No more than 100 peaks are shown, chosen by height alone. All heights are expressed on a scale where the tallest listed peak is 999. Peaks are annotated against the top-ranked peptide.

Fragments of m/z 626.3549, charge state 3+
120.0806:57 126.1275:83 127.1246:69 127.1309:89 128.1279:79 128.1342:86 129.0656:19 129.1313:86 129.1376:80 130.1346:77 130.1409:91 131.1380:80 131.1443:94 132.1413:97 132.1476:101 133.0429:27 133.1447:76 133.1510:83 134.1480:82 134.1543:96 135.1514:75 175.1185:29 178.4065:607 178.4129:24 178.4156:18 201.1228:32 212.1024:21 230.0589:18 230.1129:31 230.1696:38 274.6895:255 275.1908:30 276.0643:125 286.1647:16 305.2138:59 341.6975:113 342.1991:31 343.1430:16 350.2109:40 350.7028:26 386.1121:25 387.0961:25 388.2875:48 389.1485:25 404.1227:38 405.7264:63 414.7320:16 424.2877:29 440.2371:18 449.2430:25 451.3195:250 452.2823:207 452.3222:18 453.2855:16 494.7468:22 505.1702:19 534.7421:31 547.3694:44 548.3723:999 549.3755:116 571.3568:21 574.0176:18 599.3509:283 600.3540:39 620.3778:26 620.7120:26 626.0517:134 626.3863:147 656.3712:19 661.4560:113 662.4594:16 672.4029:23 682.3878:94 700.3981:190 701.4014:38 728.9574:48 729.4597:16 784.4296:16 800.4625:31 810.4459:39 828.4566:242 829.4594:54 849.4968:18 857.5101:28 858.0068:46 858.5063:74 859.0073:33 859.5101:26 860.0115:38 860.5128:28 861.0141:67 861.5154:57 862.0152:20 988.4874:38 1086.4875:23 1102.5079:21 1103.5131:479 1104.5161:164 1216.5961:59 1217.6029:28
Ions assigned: y1 = 451.3195 | y2 = 548.3723 | y2^2 = 274.6895 | y3 = 661.4560 | b1 = 452.2823 | b2 = 599.3509 | b3 = 700.3981 | b4 = 828.4566 | b5 = 988.4874 | b6 = 1103.5131 | b7 = 1216.5961 | b3-H2O = 682.3878 | b4-H2O = 810.4459 | b6-NH3 = 1086.4875 | a1 = 424.2877 | a2 = 571.3568 | a3 = 672.4029 | a4 = 800.4625 | internal-TQ-H2O = 212.1024 | internal-TQ = 230.1129 | internal-C[+57.0215]D = 276.0643 | internal-DIL = 342.1991 | internal-C[+57.0215]DI = 389.1485 | internal-QC[+57.0215]D = 404.1227 | internal-TQC[+57.0215]D = 505.1702 | imm(F) = 120.0806 | imm(C(cam)) = 133.0429 | intact tag = 305.2138 | reporter ion = 126.1275 | reporter ion = 127.1246 | reporter ion = 127.1309 | reporter ion = 128.1279 | reporter ion = 128.1342 | reporter ion = 129.1313 | reporter ion = 129.1376 | reporter ion = 130.1346 | reporter ion = 130.1409 | reporter ion = 131.1380 | reporter ion = 131.1443 | reporter ion = 132.1413 | reporter ion = 132.1476 | reporter ion = 133.1447 | reporter ion = 133.1510 | reporter ion = 134.1480 | reporter ion = 134.1543 | reporter ion = 135.1514 | y2^2 isotope = 275.1908 | y1 isotope = 452.3222 | b1 isotope = 453.2855 | y2 isotope = 549.3755 | b2 isotope = 600.3540 | y3 isotope = 662.4594 | b3 isotope = 701.4014 | b4 isotope = 829.4594 | b6 isotope = 1104.5161 | b7 isotope = 1217.6029
Leading candidate: [+304.2071]-FFTQC[+57.0215]DILPK[+304.2071], firm, 99%
Formula: C75[13C]14H139N15[15N]4O22S | Error: +0.8 ppm | Explained intensity: 72% | Bond coverage: 9 of 9 | Protein's organism: Homo sapiens | Measured neutral mass: 1876.043 Da | Order not fixed by the main ion series: none

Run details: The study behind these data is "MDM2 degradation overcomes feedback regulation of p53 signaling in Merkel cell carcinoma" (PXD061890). The biological material was derived from Homo sapiens. The digestion used trypsin. Acquired on Orbitrap Fusion Lumos with HCD.